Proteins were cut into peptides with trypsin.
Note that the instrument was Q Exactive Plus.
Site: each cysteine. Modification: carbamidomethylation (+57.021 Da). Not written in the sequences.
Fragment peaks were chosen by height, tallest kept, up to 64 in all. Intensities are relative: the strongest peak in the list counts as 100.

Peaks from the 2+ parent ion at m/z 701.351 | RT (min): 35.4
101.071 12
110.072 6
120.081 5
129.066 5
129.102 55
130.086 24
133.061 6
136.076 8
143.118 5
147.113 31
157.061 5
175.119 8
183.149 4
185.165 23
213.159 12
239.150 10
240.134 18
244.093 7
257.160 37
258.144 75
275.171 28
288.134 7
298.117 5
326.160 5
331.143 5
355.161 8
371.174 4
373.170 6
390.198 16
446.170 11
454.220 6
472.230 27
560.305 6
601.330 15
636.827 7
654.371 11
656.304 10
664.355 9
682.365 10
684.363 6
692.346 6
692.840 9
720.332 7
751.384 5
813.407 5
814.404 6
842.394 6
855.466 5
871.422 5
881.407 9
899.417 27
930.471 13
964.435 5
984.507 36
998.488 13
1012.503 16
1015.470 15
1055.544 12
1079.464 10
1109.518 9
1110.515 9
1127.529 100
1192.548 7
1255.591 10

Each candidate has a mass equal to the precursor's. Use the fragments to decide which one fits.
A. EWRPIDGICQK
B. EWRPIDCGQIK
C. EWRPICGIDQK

Answer: C, EWRPICGIDQK. b and y ions matched: 9 for A, 7 for B and 14 for C.

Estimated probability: 0.99
Ion assignments:
* 147.113 = y(1) +K
* 275.171 = y(2) +Q
* 390.198 = y(3) +D
* 560.305 = y(5) +GI
* 720.332 = y(6) +C
* 930.471 = y(8) +PI
* 636.827 = y(10)²⁺ +WR
* 472.230 = b(3) +EWR
* 682.365 = b(5) +PI
* 842.394 = b(6) +C
* 899.417 = b(7) +G
* 1012.503 = b(8) +I
* 1127.529 = b(9) +D
* 1255.591 = b(10) +Q
* 129.102 = y(1)-H2O
* 130.086 = y(1)-NH3
* 257.160 = y(2)-H2O
* 258.144 = y(2)-NH3
* 373.170 = y(3)-NH3
* 298.117 = b(2)-H2O
* 454.220 = b(3)-H2O
* 664.355 = b(5)-H2O
* 881.407 = b(7)-H2O
* 1109.518 = b(9)-H2O
* 288.134 = a(2)
* 654.371 = a(5)
* 814.404 = a(6)
* 871.422 = a(7)
* 984.507 = a(8)
* 692.346 = prec-H2O²⁺
* 692.840 = prec-NH3²⁺
* 244.093 = internal DQ
* 331.143 = internal ICG
* 371.174 = internal PIC
* 446.170 = internal CGID
* 656.304 = internal PICGID
* 101.071 = imm(Q)
* 1110.515 = b(9)-H2O M+1